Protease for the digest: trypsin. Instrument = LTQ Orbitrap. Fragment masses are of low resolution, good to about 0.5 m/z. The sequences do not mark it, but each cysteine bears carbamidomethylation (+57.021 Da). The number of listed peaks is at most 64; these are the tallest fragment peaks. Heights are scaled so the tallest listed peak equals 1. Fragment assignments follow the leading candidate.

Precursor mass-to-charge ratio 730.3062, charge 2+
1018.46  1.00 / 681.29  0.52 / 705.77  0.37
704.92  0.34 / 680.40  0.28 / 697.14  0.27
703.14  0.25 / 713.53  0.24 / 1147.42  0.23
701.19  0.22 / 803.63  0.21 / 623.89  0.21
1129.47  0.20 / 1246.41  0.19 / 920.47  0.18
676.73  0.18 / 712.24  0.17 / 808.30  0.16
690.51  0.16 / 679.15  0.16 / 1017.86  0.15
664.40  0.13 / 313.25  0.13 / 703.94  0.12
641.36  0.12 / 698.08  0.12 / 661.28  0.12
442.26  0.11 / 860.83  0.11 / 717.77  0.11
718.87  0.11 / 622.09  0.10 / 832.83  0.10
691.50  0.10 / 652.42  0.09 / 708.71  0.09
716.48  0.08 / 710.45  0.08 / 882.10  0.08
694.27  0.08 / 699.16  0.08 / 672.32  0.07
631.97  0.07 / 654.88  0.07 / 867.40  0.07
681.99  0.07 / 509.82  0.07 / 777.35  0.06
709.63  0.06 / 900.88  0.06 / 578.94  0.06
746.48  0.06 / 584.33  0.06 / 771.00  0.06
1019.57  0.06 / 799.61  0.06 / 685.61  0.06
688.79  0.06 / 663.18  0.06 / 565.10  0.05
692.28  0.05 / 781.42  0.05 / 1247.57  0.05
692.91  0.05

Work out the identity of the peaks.
b3	313.25
b4	442.26
y8^2	509.82
y10^2	623.89
y5	641.36
b6	652.42
parent-H3PO4^2	681.29
y6-H3PO4	710.45
y6	808.30
y8-H3PO4	920.47
y8	1018.46
y9-H2O	1129.47
y9	1147.42
y10	1246.41

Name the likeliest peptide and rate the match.
1) NVVEPIS[+79.9663]PMS[+79.9663]AR, secure

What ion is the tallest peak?
The peak at m/z 1018.46 belongs to y8, i.e. the last 8 residues (PISPMSAR), charge 1+.

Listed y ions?
y5, y6, y8, y9 and y10.

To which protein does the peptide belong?
Zinc finger CCCH domain-containing protein 30 (At2g41900, P93755), residues 560 to 571; it is shared, with other genes numbering 3.

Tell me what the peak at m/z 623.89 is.
m/z 623.89 is assigned as y10^2, that is, the last 10 residues (VEPISPMSAR), charge 2+.